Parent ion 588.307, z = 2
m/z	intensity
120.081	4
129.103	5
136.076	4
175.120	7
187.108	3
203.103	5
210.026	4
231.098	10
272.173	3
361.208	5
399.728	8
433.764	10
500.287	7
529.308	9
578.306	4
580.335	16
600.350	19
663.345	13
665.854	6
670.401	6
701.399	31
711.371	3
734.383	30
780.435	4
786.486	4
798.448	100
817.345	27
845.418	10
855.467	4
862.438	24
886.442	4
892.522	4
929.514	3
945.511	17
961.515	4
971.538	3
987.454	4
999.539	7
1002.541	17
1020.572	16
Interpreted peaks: 120.081 -> immonium F, 175.120 -> y(1), 203.103 -> a(2), 231.098 -> b(2), 272.173 -> y(2), 399.728 -> y(8)^2, 529.308 -> y(5), 600.350 -> y(6), 701.399 -> y(7), 780.435 -> y(8)-H2O, 798.448 -> y(8), 886.442 -> b(9)-H2O, 945.511 -> y(9)
Peptide: TEFPTASAVPR
Estimated probability: 0.99
Other contenders: none
Modifications: none | Chemical formula: C52H82N14O17 | Calculated mass: 1174.5982 Da | Intensity explained: 48% | Bonds covered: 7 of 10 | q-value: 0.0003

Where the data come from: The study's record names Toxoplasma gondii RH and Toxoplasma gondii PRU. Sample conditions: genotype: HA-Flag-tagged MORC, ku80 knockout; material: parasite cell extract, affinity purified eluate gel band; treatment: anti-FLAG pull-down of MORC. Peptides were produced with trypsin as the protease.